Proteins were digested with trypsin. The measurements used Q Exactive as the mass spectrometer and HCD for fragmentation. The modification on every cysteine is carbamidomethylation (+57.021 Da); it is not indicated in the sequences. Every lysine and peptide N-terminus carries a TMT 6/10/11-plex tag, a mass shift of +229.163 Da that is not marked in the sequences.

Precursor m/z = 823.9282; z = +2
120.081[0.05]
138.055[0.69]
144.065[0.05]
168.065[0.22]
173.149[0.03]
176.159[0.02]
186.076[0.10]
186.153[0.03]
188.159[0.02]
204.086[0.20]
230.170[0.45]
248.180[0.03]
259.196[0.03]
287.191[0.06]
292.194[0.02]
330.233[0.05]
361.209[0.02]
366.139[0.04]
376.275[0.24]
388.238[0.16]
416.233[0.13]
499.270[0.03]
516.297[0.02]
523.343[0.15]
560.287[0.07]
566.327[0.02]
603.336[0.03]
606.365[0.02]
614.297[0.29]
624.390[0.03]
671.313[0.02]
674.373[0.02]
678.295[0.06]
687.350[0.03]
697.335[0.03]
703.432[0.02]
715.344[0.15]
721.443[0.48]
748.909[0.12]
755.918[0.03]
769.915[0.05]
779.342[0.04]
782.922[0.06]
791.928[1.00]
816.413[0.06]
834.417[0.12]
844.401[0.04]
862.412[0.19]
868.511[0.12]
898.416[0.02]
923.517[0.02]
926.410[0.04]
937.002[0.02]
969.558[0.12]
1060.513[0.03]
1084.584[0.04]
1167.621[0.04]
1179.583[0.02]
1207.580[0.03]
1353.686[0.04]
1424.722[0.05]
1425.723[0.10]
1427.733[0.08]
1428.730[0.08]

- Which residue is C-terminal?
  Lysine (K)

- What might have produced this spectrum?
  GEM(ox)DTFPTFK [99%]

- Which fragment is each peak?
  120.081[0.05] [imm F]
138.055[0.69] [n/a]
144.065[0.05] [n/a]
168.065[0.22] [n/a]
173.149[0.03] [n/a]
176.159[0.02] [n/a]
186.076[0.10] [n/a]
186.153[0.03] [n/a]
188.159[0.02] [n/a]
204.086[0.20] [n/a]
230.170[0.45] [tag ion]
248.180[0.03] [n/a]
259.196[0.03] [a1]
287.191[0.06] [b1]
292.194[0.02] [n/a]
330.233[0.05] [n/a]
361.209[0.02] [n/a]
366.139[0.04] [n/a]
376.275[0.24] [y1]
388.238[0.16] [a2]
416.233[0.13] [b2]
499.270[0.03] [b3-CH4SO]
516.297[0.02] [n/a]
523.343[0.15] [y2]
560.287[0.07] [n/a]
566.327[0.02] [n/a]
603.336[0.03] [n/a]
606.365[0.02] [n/a]
614.297[0.29] [b4-CH4SO]
624.390[0.03] [y3]
671.313[0.02] [n/a]
674.373[0.02] [n/a]
678.295[0.06] [b4]
687.350[0.03] [n/a]
697.335[0.03] [n/a]
703.432[0.02] [y4-H2O]
715.344[0.15] [b5-CH4SO]
721.443[0.48] [y4]
748.909[0.12] [n/a]
755.918[0.03] [n/a]
769.915[0.05] [n/a]
779.342[0.04] [b5]
782.922[0.06] [n/a]
791.928[1.00] [p-CH4SO++]
816.413[0.06] [n/a]
834.417[0.12] [n/a]
844.401[0.04] [n/a]
862.412[0.19] [b6-CH4SO]
868.511[0.12] [y5]
898.416[0.02] [a6]
923.517[0.02] [n/a]
926.410[0.04] [b6]
937.002[0.02] [n/a]
969.558[0.12] [y6]
1060.513[0.03] [b8-CH4SO]
1084.584[0.04] [y7]
1167.621[0.04] [y8-CH4SO]
1179.583[0.02] [n/a]
1207.580[0.03] [b9-CH4SO]
1353.686[0.04] [n/a]
1424.722[0.05] [n/a]
1425.723[0.10] [n/a]
1427.733[0.08] [n/a]
1428.730[0.08] [n/a]

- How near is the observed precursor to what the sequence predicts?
  Referenced to the computed m/z of 823.9286, the error is -0.5 ppm.

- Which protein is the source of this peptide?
  ATP synthase peripheral stalk subunit F6, mitochondrial (Atp5pf, P97450), residues 85 to 94.